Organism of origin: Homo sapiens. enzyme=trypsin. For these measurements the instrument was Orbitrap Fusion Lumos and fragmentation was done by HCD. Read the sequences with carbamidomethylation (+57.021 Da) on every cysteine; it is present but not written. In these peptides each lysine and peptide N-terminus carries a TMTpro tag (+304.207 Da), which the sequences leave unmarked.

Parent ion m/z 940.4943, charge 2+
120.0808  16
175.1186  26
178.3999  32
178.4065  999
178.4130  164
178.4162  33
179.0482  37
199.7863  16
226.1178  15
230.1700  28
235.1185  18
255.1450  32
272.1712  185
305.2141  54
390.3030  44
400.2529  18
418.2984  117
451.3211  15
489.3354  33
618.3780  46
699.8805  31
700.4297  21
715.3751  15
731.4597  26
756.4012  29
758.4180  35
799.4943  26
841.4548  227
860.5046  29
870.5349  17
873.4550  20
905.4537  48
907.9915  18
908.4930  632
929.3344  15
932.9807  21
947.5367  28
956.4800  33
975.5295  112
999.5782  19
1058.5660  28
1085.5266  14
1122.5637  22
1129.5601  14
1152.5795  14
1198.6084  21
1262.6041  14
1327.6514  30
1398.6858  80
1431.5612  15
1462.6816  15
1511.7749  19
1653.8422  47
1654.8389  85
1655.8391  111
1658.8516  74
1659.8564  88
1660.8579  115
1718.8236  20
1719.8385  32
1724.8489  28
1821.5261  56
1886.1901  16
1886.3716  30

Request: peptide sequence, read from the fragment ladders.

For precursor m/z 940.4943 and charge 2+: neutral mass 1878.974 Da.

Beginning at water plus a proton (19.018), read the y ions from the C-terminus:
y1 175.1186: +156.1008 = R
y2 272.1712: +97.0526 = P
y 758.4180: +486.2468 = a gap (residues unknown)
y 905.4537: +147.0357 = M(+15.99)
y 1262.6041: +357.1504 = a gap (residues unknown)
y 1462.6816: +200.0775 = a gap (could be A + E, in either order)
From the end of the y ladder to the whole peptide (MH+): 417.30 = L/I with the terminal +304.21

b series, N-terminal residue first, counted from a proton (1.007):
b1 418.2984: +417.2911 = L/I with the terminal +304.21
b2 489.3354: +71.0370 = A
b3 618.3780: +129.0426 = E
b4 731.4597: +113.0817 = L/I
b5 860.5046: +129.0449 = E
b6 975.5295: +115.0249 = D
b7 1122.5637: +147.0342 = M(+15.99)

Sequence with mass gaps: LAELEDM[+15.9949]{486.2468}PR. Read L as L or I.

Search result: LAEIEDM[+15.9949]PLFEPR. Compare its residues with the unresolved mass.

- PLFE: calculated 486.248, observed 486.2468
The peptide's calculated mass is 1878.972 Da.

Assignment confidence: 99%
Fragment matches: 120.0808 = F immonium; 175.1186 = y1; 255.1450 = y2-17; 272.1712 = y2; 305.2141 = cleaved tag; 390.3030 = a1; 418.2984 = b1; 489.3354 = b2; 618.3780 = b3; 731.4597 = b4; 758.4180 = y6; 841.4548 = y7-64; 860.5046 = b5; 905.4537 = y7; 908.4930 = prec-64^2; 947.5367 = a6; 956.4800 = y8-64; 975.5295 = b6; 1058.5660 = b7-64; 1085.5266 = y9-64; 1122.5637 = b7; 1198.6084 = y10-64; 1262.6041 = y10; 1327.6514 = y11-64; 1398.6858 = y12-64; 1462.6816 = y12